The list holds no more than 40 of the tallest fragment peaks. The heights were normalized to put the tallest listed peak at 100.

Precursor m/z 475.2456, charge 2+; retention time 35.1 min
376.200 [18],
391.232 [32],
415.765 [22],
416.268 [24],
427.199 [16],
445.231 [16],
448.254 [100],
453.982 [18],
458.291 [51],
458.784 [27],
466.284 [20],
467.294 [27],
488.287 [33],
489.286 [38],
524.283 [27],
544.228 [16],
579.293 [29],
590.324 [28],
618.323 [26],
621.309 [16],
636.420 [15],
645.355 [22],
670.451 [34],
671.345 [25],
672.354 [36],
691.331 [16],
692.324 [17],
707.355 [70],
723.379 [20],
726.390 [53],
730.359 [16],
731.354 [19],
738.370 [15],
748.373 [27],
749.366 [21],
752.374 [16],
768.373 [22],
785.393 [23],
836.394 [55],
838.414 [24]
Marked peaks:
y4: 448.254
y5: 579.293
y6: 707.355
y7: 836.394
Proposed sequence: LEQMPGFK 98%
Theoretical neutral mass: 948.4739 Da
Mass error: +2.9 ppm
Matched intensity: 23%
Precursor neutral mass: 948.477 Da
Order taken from the database: P5-K8

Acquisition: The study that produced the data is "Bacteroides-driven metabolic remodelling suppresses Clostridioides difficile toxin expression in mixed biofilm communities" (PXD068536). Species of origin: Phocaeicola dorei CL02T00C15. Sample conditions: strain: CL02T00C15; medium: SAB+ broth. The peptides result from digestion with trypsin. These spectra were measured on timsTOF Pro.